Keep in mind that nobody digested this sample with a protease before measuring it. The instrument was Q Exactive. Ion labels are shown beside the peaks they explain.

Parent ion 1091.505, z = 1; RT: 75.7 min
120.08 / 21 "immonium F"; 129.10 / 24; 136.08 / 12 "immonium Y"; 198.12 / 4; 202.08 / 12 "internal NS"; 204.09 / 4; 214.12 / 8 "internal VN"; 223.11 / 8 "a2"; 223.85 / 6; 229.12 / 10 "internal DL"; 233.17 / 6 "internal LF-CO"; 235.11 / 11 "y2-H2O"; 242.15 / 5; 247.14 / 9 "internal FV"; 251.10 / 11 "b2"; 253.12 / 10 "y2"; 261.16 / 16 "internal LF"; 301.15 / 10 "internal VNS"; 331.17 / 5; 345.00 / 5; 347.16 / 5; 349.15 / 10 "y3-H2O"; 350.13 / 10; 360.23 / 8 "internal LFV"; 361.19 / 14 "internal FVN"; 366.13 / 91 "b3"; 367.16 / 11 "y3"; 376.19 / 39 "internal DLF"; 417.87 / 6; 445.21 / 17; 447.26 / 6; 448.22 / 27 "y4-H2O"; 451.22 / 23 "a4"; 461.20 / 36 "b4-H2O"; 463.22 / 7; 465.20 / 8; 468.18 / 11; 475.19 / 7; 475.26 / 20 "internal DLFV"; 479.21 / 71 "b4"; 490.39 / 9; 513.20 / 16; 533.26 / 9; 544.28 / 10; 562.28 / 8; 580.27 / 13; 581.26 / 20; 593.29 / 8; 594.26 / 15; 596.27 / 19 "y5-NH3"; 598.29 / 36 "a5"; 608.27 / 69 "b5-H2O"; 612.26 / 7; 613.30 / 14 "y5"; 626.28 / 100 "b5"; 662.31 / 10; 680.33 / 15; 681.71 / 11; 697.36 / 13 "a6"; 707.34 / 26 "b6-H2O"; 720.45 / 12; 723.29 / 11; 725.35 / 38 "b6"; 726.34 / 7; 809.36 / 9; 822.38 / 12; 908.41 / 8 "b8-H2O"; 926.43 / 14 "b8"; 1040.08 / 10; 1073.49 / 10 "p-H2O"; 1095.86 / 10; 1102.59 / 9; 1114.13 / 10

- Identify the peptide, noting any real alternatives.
  SYDLFVNSF
Certainty: firm, 99%
Could also be: nothing close

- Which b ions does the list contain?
  b2, b3, b4, b5, b6 and b8.

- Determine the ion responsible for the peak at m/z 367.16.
  For m/z 367.16, the assignment is y3: the last 3 residues (NSF), charge 1+.

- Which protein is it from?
  Transmembrane protein 138 (TMEM138, Q9NPI0), residues 19 to 27.